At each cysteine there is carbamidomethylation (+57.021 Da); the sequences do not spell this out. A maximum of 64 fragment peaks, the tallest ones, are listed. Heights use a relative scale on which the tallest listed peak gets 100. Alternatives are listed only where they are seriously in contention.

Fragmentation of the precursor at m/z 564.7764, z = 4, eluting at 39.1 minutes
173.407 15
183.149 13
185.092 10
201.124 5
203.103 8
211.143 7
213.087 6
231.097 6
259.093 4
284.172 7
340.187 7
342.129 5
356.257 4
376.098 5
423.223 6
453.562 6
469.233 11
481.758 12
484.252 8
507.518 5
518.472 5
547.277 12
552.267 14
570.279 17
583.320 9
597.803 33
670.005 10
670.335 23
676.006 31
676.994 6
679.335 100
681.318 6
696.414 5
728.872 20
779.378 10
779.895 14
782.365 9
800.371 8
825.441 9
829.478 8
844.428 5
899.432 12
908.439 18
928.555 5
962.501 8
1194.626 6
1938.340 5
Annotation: 284.172: y2 +HK | 484.252: y4 +AE | 583.320: y5 +V | 696.414: y6 +L | 825.441: y7 +E | 962.501: y8 +H | 481.758: y8^2 | 547.277: y9^2 +M | 597.803: y10^2 +T | 679.335: y11^2 +Y | 728.872: y12^2 +V | 908.439: y15^2 +EET | 676.006: y17^3 +PI | 231.097: b2 +ET | 570.279: b5 +PIE | 800.371: b7 +ET | 899.432: b8 +V | 670.335: y11-H2O^2 | 213.087: b2-H2O | 423.223: b4-H2O | 552.267: b5-H2O | 681.318: b6-H2O | 782.365: b7-H2O | 203.103: a2 | 183.149: internal-PI-CO | 201.124: internal-TV | 211.143: internal-PI | 259.093: internal-EE | 340.187: internal-PIE | 469.233: internal-PIEE
Assignment: ETPIEETVYTMHELVAEHK (high)
Molecular formula: C99H154N24O34S
Calculated monoisotopic mass: 2255.0780 Da
Error: -0.7 ppm
Matched intensity: 78%
Bond coverage: 13 of 18
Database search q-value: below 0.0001
From protein: L-glyceraldehyde 3-phosphate reductase (gpr1, A0A0D8FWV0)
Residues: 129-147
Protein's organism: Ferrimicrobium acidiphilum
Residues whose order the peaks leave open: E1-T2, P3-I4, E6-T7, A16-E17, H18-K19

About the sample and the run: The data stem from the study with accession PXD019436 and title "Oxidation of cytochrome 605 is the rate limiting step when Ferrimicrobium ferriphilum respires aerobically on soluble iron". Sample from Ferrimicrobium acidiphilum DSM 19497. Sample details: strain: DSM 19497; material: cells. The digest was prepared with trypsin. Fragmentation: HCD; instrument: Orbitrap Fusion.